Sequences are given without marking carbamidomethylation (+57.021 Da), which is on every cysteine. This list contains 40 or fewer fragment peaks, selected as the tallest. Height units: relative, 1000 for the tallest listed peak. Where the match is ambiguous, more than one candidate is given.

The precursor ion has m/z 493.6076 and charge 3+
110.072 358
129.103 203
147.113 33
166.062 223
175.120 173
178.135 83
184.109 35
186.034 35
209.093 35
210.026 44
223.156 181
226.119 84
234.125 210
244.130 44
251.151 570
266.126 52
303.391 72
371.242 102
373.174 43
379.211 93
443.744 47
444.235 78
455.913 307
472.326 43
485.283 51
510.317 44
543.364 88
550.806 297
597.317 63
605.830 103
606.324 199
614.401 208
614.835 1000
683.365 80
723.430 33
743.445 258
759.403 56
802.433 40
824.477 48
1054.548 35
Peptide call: LHQMQTNVRPVR (confident, 99%)
Monoisotopic mass: 1477.7936 Da
Share of listed intensity explained: 64%
Cleavages seen: 6 of 11
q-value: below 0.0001
Precursor neutral mass: 1477.801 Da
Stretches of unproven order: Q5-R9, P10-V11
Labelled peaks:
110.072 H immonium
175.120 y1
223.156 a2
251.151 b2
266.126 internal HQ
371.242 y3
379.211 b3
455.913 y11³⁺
485.283 y8²⁺
510.317 y4-NH3
550.806 y9²⁺
605.830 y10-H2O²⁺
606.324 y10-NH3²⁺
614.835 y10²⁺
683.365 y11²⁺
723.430 y6-NH3
824.477 y7-NH3
Probably co-isolated: DKEAAIIAR (2+, m/z 493.79): b2 244.130, b3 373.174, y4 472.326, y5 543.364, y6 614.401, y7 743.445

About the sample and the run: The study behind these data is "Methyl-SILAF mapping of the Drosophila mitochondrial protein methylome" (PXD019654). Sample from Drosophila melanogaster. Larvae grown on holidic food with light or isotope-labelled serine; total larval proteins reduced, alkylated, trypsin-digested, desalted on C18; LC-MS/MS on Q Exactive HF. Proteins were subjected to digestion with trypsin. MS/MS fragmentation: HCD.